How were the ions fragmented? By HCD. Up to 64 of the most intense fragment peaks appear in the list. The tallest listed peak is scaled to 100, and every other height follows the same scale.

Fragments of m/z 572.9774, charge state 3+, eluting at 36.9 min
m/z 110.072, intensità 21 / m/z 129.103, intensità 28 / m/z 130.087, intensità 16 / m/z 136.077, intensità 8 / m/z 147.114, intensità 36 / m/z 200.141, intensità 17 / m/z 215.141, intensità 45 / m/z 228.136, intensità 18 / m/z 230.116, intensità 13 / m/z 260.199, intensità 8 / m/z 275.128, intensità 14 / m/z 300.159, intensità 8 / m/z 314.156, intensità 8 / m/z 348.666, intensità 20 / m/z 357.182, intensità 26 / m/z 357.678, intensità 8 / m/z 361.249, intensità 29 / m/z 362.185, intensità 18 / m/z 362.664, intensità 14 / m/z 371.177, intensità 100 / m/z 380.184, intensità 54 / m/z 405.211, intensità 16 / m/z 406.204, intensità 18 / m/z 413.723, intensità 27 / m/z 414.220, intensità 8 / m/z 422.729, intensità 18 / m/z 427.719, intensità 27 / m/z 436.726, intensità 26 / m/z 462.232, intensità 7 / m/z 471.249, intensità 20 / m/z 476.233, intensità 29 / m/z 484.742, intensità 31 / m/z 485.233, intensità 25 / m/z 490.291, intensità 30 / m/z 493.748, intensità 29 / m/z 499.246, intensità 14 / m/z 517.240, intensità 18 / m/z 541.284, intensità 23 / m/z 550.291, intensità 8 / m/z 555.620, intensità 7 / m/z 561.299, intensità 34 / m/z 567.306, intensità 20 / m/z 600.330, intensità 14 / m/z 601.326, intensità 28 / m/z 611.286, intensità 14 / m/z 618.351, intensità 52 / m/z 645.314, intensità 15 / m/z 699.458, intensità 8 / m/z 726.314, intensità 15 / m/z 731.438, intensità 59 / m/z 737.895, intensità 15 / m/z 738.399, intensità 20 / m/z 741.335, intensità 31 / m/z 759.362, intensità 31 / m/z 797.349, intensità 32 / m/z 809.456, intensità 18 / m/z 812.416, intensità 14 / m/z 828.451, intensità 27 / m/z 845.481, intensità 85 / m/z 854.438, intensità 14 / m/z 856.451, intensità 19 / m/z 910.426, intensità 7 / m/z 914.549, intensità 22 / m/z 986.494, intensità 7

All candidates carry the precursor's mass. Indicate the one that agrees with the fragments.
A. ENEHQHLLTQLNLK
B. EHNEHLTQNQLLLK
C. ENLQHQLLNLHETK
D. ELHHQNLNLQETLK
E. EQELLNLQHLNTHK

D
Matched b and y ions per candidate: 2 for A, 2 for B, 3 for C, 15 for D and 1 for E.

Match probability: 0.99
Peak labels:
147.114 → y1+ +K
260.199 → y2+ +L
361.249 → y3+ +T
490.291 → y4+ +E
618.351 → y5+ +Q
731.438 → y6+ +L
845.481 → y7+ +N
737.895 → y12++
645.314 → b5+
759.362 → b6+ +N
380.184 → b6++
436.726 → b7++ +L
986.494 → b8+ +N
493.748 → b8++
550.291 → b9++ +L
129.103 → y1-H2O+
130.087 → y1-NH3+
601.326 → y5-NH3+
828.451 → y7-NH3+
362.185 → b3-H2O+
499.246 → b4-H2O+
314.156 → b5-H2O++
371.177 → b6-H2O++
854.438 → b7-H2O+
427.719 → b7-H2O++
484.742 → b8-H2O++
485.233 → b8-NH3++
541.284 → b9-H2O++
215.141 → a2+
567.306 → parent-NH3+++
200.141 → internal NL-CO
228.136 → internal NL
275.128 → internal HH
110.072 → imm. H
738.399 → y12++ M+1